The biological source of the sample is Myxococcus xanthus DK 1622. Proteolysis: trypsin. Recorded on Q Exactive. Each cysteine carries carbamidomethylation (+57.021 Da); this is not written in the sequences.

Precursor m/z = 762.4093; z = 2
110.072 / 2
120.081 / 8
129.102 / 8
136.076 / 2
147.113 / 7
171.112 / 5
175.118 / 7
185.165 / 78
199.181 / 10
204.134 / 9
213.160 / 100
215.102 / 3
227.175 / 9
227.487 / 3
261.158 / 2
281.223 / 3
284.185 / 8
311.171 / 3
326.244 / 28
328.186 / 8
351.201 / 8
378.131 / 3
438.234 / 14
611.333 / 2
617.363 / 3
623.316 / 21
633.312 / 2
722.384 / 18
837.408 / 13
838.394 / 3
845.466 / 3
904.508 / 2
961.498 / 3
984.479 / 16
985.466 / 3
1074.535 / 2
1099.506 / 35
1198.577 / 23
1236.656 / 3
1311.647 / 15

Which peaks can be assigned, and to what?
213.160 b2 | 185.165 a2 | 1099.506 y10 | 326.244 b3 | 1198.577 y11 | 623.316 y6 | 722.384 y7 | 984.479 y9 | 438.234 y4 | 837.408 y8 | 199.181 int. LL-CO | 204.134 y2 | 227.175 int. LL | 351.201 y3 | 120.081 imm(F) | 129.102 y1-H2O | 328.186 int. LVD | 147.113 y1 | 378.131 int. DFD | 215.102 int. VD

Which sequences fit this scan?
VLLVDFDVGQSFGK
Estimated confidence: very strong, 99%

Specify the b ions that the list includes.
b2 and b3.